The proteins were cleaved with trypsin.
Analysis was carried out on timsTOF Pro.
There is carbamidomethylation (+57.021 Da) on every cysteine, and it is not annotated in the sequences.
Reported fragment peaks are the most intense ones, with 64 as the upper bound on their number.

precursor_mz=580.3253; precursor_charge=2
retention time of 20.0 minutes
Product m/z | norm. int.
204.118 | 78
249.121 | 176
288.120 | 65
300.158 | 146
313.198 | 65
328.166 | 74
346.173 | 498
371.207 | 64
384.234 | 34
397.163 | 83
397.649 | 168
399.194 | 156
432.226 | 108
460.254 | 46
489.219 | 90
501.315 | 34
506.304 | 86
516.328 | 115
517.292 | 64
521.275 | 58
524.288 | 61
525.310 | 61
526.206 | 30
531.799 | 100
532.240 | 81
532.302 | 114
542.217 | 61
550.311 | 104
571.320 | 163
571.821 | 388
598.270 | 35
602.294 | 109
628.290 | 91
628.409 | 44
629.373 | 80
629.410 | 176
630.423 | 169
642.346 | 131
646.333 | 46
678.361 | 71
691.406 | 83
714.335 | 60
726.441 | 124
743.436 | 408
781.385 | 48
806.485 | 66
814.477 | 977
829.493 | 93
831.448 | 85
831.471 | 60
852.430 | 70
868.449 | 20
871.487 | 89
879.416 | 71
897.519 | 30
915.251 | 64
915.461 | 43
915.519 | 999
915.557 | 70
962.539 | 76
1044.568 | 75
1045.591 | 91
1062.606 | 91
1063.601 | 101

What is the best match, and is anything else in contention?
* PFTADLLQVR (very high)

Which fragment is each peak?
y5 at 628.409; y6 +D at 743.436; y7 +A at 814.477; y8 +T at 915.519; y9 +F at 1062.606; y9²⁺ at 531.799; b3 +PFT at 346.173; b5 +AD at 532.240; y3-H2O at 384.234; y8-H2O at 897.519; y9-H2O at 1044.568; b3-H2O at 328.166; b4-H2O at 399.194; b8-H2O at 868.449; p-H2O²⁺ at 571.320; p-NH3²⁺ at 571.821; internal FT at 249.121; y9²⁺ 13C at 532.302; y9 13C at 1063.601

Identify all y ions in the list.
y5, y6, y7, y8 and y9.

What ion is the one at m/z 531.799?
m/z 531.799 is labelled y9²⁺, which refers to the last 9 residues (FTADLLQVR), charge 2+.

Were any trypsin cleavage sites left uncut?
It has none.